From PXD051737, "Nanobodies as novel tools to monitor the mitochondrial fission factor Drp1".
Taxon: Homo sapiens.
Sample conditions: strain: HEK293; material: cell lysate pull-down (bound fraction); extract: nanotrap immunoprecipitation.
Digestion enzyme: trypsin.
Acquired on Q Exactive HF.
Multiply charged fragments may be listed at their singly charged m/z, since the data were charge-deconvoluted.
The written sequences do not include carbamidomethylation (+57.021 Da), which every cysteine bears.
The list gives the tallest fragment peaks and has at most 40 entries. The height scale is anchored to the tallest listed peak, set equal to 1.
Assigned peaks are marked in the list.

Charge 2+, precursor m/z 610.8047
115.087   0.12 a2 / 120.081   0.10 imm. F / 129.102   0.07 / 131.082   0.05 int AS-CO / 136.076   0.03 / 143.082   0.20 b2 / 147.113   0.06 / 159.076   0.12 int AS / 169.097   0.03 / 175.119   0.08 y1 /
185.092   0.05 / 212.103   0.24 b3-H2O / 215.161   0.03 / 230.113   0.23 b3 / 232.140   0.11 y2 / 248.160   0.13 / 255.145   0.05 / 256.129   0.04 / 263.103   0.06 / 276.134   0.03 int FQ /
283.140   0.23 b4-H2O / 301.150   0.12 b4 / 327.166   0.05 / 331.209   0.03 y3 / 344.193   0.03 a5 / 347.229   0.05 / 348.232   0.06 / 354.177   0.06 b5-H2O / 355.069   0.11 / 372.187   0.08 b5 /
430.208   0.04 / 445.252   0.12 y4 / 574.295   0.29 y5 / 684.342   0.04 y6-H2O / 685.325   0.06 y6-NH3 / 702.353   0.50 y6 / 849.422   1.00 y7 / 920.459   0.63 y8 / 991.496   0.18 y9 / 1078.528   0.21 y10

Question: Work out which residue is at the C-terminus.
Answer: R, arginine.

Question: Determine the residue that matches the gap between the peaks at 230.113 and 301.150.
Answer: The difference is 71.037, which corresponds to alanine (A), residue mass 71.037.

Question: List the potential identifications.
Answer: AASAAFQENVGR 0.99